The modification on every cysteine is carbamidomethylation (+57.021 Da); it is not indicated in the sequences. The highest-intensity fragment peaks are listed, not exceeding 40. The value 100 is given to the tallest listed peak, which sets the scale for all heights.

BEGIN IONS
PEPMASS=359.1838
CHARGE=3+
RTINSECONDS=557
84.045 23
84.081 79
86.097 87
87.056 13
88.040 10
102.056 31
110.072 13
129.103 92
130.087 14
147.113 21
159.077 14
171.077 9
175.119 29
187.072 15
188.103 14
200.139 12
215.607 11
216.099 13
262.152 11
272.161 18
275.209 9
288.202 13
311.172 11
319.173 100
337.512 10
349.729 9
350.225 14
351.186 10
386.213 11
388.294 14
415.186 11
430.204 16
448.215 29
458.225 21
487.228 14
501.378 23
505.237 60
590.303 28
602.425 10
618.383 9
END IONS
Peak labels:
| m/z | ion |
|---|---|
| 175.119 | y1 |
| 262.152 | y2 |
| 319.173 | y3 |
| 448.215 | y4 |
| 505.237 | y5 |
| 200.139 | b2 |
| 458.225 | b4 |
| 430.204 | y4-H2O |
| 215.607 | y4-H2O^2 |
| 216.099 | y4-NH3^2 |
| 487.228 | y5-H2O |
| 311.172 | b3-H2O |
| 159.077 | internal-GE-CO |
| 187.072 | internal-GE |
| 84.045 | immonium E-H2O |
| 84.081 | immonium K-NH3 |
| 86.097 | immonium L/I |
| 102.056 | immonium E |
Interpretation: AKEELGEGSR
Confidence in the match: confident
Modified residues: none
Calculated monoisotopic mass: 1074.5306 Da
Share of listed intensity explained: 61%
Bonds covered: 7 of 9
Protein: Trimeric intracellular cation channel type A (Tmem38a, Q3TMP8)
Residues: 281-290
Neutral mass: 1074.530 Da

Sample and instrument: The biological source of the sample is Mus musculus. Digestion of the proteins employed trypsin. These are HCD spectra acquired on Q Exactive HF.